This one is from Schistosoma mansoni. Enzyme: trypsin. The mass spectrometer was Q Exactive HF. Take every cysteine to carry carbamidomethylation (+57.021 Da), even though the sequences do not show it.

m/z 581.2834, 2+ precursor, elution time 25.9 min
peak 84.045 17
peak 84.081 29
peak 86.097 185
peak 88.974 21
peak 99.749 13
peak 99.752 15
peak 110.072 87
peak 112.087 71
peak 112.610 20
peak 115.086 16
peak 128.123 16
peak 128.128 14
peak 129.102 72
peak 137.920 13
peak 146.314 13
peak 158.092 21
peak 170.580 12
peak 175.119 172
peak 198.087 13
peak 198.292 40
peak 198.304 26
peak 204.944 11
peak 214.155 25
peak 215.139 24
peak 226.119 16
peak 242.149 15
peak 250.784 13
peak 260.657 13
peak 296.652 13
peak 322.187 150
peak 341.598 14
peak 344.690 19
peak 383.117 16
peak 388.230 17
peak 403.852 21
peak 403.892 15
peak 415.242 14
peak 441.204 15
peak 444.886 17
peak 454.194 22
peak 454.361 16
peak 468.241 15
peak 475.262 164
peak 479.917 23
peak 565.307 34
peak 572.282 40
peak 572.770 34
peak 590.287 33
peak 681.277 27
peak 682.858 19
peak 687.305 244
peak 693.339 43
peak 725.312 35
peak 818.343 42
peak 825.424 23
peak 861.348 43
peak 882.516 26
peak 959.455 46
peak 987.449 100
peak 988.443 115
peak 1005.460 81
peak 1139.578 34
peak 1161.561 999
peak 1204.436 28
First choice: LGIHEDSVNR with a sodium ion in place of a proton (+21.982 Da) (unlocalised)
Confidence: tentative
Precursor neutral mass: 1160.552 Da
Annotation:
peak 84.045 17 (?)
peak 84.081 29 (?)
peak 86.097 185 (imm(L/I))
peak 88.974 21 (?)
peak 99.749 13 (?)
peak 99.752 15 (?)
peak 110.072 87 (imm(H))
peak 112.087 71 (imm(R-NH3))
peak 112.610 20 (?)
peak 115.086 16 (?)
peak 128.123 16 (?)
peak 128.128 14 (?)
peak 129.102 72 (?)
peak 137.920 13 (?)
peak 146.314 13 (?)
peak 158.092 21 (y1-NH3)
peak 170.580 12 (?)
peak 175.119 172 (y1)
peak 198.087 13 (?)
peak 198.292 40 (?)
peak 198.304 26 (?)
peak 204.944 11 (?)
peak 214.155 25 (?)
peak 215.139 24 (?)
peak 226.119 16 (?)
peak 242.149 15 (?)
peak 250.784 13 (?)
peak 260.657 13 (?)
peak 296.652 13 (?)
peak 322.187 150 (?)
peak 341.598 14 (?)
peak 344.690 19 (?)
peak 383.117 16 (?)
peak 388.230 17 (y3)
peak 403.852 21 (?)
peak 403.892 15 (?)
peak 415.242 14 (?)
peak 441.204 15 (?)
peak 444.886 17 (?)
peak 454.194 22 (?)
peak 454.361 16 (?)
peak 468.241 15 (?)
peak 475.262 164 (y4)
peak 479.917 23 (?)
peak 565.307 34 (?)
peak 572.282 40 (b5)
peak 572.770 34 (parent-NH3^2+)
peak 590.287 33 (y5)
peak 681.277 27 (?)
peak 682.858 19 (?)
peak 687.305 244 (b6)
peak 693.339 43 (?)
peak 725.312 35 (?)
peak 818.343 42 (?)
peak 825.424 23 (?)
peak 861.348 43 (y7-NH3)
peak 882.516 26 (?)
peak 959.455 46 (a9)
peak 987.449 100 (b9)
peak 988.443 115 (?)
peak 1005.460 81 (?)
peak 1139.578 34 (?)
peak 1161.561 999 (parent)
peak 1204.436 28 (?)